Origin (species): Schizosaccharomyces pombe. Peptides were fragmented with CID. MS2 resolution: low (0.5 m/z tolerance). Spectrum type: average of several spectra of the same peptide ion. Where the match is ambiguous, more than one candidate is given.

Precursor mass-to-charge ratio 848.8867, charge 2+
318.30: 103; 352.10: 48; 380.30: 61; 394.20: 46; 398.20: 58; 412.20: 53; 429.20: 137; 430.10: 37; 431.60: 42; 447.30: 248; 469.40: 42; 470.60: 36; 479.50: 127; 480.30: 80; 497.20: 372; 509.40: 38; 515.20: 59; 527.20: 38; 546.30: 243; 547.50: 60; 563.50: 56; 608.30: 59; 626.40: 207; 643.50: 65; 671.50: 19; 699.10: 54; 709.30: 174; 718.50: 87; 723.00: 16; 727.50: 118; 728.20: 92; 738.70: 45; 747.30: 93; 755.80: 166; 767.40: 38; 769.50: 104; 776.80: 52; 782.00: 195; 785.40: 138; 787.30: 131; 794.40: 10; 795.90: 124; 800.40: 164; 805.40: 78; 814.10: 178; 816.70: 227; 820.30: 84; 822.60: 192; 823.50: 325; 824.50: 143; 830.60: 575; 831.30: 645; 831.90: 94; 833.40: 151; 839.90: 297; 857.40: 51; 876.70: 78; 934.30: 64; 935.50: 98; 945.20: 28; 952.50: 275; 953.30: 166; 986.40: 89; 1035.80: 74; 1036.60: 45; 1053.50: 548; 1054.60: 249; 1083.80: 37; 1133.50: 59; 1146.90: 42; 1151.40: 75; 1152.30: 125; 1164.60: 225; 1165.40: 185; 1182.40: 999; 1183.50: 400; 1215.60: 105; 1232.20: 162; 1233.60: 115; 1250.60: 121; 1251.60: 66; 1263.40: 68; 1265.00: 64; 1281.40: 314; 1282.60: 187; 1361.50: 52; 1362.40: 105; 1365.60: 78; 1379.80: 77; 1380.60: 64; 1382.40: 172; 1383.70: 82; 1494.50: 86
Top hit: GEGATVETENYVENGK (0.99)
Modified residues: none | Share of listed intensity explained: 54% | Backbone bonds with an ion: 11 of 15 | From protein: U1 snRNP-associated protein usp107 (usp107, Q8WZK0) | Location: 506-521 | Species: Schizosaccharomyces pombe | Order not fixed by the main ion series: G3-T5, N14-K16
Identified fragments: y3 at 318.30; y4 at 447.30; y5 at 546.30; y6 at 709.30; y7 at 823.50; y8 at 952.50; y9 at 1053.50; y10 at 1182.40; y11 at 1281.40; y14++ at 755.80; y15++ at 820.30; b6 at 515.20; b11 at 1151.40; b12 at 1250.60; b13 at 1379.80; y4-H2O at 429.20; y7-H2O at 805.40; y8-H2O at 934.30; y8-NH3 at 935.50; y10-H2O at 1164.60; y12-NH3 at 1365.60; b5-H2O at 398.20; b6-H2O at 497.20; b7-H2O at 626.40; b11-H2O at 1133.50; b12-NH3 at 1233.60; b13-H2O at 1361.50; y13++ or b8-H2O at 727.50; precursor-H2O++ at 839.90; y4-H2O 13C at 430.10; y7 13C at 824.50; y9 13C at 1054.60; y10-H2O 13C at 1165.40; y10 13C at 1183.50; b12 13C at 1251.60; y11 13C at 1282.60